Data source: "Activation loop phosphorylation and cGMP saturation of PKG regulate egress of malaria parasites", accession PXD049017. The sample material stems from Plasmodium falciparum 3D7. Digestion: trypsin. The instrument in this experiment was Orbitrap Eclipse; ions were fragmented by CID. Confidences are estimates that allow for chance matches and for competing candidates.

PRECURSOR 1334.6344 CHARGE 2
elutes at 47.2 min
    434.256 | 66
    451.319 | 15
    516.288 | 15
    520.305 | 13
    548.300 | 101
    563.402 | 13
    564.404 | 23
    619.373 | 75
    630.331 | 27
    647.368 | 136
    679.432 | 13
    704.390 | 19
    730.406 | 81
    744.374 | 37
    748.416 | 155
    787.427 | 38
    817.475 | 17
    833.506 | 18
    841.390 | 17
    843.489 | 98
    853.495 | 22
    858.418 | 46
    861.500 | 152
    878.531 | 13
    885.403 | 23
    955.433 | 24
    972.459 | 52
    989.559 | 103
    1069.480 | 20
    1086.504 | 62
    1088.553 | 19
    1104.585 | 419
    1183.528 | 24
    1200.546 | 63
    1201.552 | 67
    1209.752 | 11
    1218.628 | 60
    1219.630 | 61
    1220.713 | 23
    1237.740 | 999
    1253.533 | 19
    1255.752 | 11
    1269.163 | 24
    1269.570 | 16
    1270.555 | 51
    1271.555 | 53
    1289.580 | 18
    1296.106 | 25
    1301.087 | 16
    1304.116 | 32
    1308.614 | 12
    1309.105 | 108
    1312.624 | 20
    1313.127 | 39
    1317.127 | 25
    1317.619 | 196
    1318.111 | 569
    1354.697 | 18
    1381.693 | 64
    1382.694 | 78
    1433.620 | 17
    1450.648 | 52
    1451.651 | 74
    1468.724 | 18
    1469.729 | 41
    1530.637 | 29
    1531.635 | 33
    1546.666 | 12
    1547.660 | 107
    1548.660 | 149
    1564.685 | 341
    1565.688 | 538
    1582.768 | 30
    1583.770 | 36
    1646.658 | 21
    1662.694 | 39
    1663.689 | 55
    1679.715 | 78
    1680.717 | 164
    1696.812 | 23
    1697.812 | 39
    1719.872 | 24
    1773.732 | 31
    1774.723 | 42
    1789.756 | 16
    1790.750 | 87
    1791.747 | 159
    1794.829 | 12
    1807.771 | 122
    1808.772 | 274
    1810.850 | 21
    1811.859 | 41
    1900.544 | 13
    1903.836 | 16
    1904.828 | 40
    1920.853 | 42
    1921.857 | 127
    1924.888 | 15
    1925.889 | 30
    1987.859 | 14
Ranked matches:
1. [TMTpro]-ENVTIQDNYSNNNNNNNINR - 0.99
Elemental formula: C101[13C]7H171N35[15N]2O42
Theoretical neutral mass: 2667.2558 Da
Precursor error: -0.6 ppm
Share of listed intensity explained: 58%
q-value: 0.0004
Organism: Plasmodium falciparum
Observed mass: 2667.254 Da
Peak identities: 434.256 -> b(1), 516.288 -> y(4), 520.305 -> a(2), 548.300 -> b(2), 619.373 -> a(3), 630.331 -> y(5), 647.368 -> b(3), 730.406 -> b(4)-H2O, 744.374 -> y(6), 748.416 -> b(4), 833.506 -> a(5), 841.390 -> y(7)-NH3, 843.489 -> b(5)-H2O, 858.418 -> y(7), 861.500 -> b(5), 955.433 -> y(8)-NH3, 972.459 -> y(8), 989.559 -> b(6), 1069.480 -> y(9)-NH3, 1086.504 -> y(9), 1104.585 -> b(7), 1183.528 -> y(10)-NH3, 1200.546 -> y(10), 1201.552 -> y(10) iso1, 1218.628 -> b(8), 1219.630 -> b(8) iso1, 1269.570 -> y(11)-H2O, 1270.555 -> y(11)-NH3, 1271.555 -> y(11)-NH3 iso1, 1381.693 -> b(9), 1382.694 -> b(9) iso1, 1433.620 -> y(12)-NH3, 1450.648 -> y(12), 1451.651 -> y(12) iso1, 1468.724 -> b(10), 1546.666 -> y(13)-H2O, 1547.660 -> y(13)-NH3, 1548.660 -> y(13)-NH3 iso1, 1564.685 -> y(13), 1565.688 -> y(13) iso1, 1582.768 -> b(11), 1583.770 -> b(11) iso1, 1662.694 -> y(14)-NH3, 1663.689 -> y(14)-NH3 iso1, 1679.715 -> y(14), 1696.812 -> b(12), 1697.812 -> b(12) iso1, 1789.756 -> y(15)-H2O, 1790.750 -> y(15)-NH3, 1791.747 -> y(15)-NH3 iso1, 1807.771 -> y(15), 1810.850 -> b(13), 1811.859 -> b(13) iso1, 1903.836 -> y(16)-NH3, 1920.853 -> y(16), 1924.888 -> b(14), 1925.889 -> b(14) iso1